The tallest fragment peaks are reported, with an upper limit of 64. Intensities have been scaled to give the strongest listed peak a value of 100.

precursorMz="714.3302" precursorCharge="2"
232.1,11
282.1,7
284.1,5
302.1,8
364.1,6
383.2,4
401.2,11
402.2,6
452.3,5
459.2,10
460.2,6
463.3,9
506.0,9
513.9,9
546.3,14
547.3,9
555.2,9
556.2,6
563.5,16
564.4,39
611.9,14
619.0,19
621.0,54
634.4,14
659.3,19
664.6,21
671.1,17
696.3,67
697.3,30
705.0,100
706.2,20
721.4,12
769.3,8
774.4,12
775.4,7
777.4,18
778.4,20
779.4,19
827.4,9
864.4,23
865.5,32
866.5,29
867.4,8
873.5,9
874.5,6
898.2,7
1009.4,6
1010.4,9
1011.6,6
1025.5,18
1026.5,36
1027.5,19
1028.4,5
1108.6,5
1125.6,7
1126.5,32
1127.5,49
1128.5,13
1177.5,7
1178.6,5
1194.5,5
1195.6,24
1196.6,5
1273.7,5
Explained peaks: 284.1 y2-H2O, 302.1 y2, 383.2 y3-H2O, 401.2 y3 or b4-NH3, 506.0 y8(2+), 555.2 b5, 563.5 y9(2+), 659.3 y5, 671.1 y11(2+), 705.0 parent-H2O(2+), 769.3 b7, 774.4 y6, 775.4 y6 isotope, 873.5 y7, 874.5 y7 isotope, 1009.4 b9-H2O, 1010.4 y8 or b9-NH3, 1125.6 y9, 1126.5 b10, 1273.7 b11
Candidate peptides:
  SSQDHVDEEVFK[Label:13C(6)15N(2)] (99%)
Formula: C54[13C]6H90N14[15N]2O24
Precursor mass error: +0.2 ppm
From protein: Serine/threonine-protein kinase RIO1 (RIOK1, Q9BRS2)
Residues whose order the peaks leave open: S2-Q3, E8-V10

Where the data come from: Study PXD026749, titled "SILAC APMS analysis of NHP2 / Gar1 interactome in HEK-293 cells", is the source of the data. Organism(s): Homo sapiens. Recorded for this sample: strain: HEK293 Flp-In T-REx; material: GFP-Trap immunoprecipitate from whole-cell extract; treatment: doxycycline induction of GFP-tagged bait; time: 3 h induction; extract: SDS-PAGE gel slices, in-gel trypsin digest; mixed silac conditions: parental control cells (light), GFP-NHP2 (medium), GFP-GAR1 (heavy). Digestion enzyme: trypsin. Instrument used: LTQ Orbitrap Elite. Low-resolution MS/MS; allow 0.5 m/z on fragment masses.